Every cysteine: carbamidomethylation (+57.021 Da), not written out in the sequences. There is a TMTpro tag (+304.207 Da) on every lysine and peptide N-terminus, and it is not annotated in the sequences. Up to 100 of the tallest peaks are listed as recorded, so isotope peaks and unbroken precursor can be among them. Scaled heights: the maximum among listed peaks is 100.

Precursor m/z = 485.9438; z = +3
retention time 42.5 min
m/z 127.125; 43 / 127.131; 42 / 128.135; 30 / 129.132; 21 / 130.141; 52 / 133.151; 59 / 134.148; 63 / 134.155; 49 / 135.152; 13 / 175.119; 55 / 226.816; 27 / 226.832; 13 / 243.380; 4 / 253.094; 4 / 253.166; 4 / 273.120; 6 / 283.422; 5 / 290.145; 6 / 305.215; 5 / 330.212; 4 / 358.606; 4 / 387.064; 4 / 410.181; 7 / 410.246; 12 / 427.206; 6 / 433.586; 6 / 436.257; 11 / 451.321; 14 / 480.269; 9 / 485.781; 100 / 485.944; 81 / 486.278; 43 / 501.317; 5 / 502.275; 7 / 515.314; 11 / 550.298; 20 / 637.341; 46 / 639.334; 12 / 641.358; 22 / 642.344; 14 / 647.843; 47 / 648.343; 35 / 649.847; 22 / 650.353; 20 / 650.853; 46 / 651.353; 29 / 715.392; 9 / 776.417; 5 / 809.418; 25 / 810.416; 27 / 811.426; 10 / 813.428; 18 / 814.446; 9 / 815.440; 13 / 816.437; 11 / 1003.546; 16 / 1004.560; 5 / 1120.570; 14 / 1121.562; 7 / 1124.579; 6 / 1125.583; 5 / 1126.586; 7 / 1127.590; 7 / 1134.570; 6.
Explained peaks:
ion	m/z
y1 +R	175.119
y2 +D	290.145
y3 +H	427.206
y5 +PL	637.341
b1 +M	436.257
b2 +N	550.298
b4 2+ +IR	410.246
b6 2+ +PL	515.314
b8 2+ +HD	641.358
y2-NH3	273.120
y3-NH3	410.181
y6-NH3	776.417
y8-NH3	1003.546
y8-NH3 2+	502.275
p-NH3 3+	480.269
p 3+	485.944
whole tag	305.215
reporter	127.125
reporter	127.131
reporter	128.135
reporter	129.132
reporter	130.141
reporter	133.151
reporter	134.148
reporter	134.155
reporter	135.152
p 3+ M+1	486.278
Putative peptide: MNIRPLHDR
Probability: 99%
Lower-ranked matches: -
Modifications: only the fixed ones
Chemical formula: C56[13C]7H107N19[15N]2O16S
Calculated mass: 1454.8101 Da
Precursor error: -0.4 ppm
Bonds covered: 6 of 8
Measured neutral mass: 1454.810 Da
Stretches of unproven order: I3-R4, P5-L6

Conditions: The digestion used trypsin. Data were collected on Orbitrap Fusion Lumos.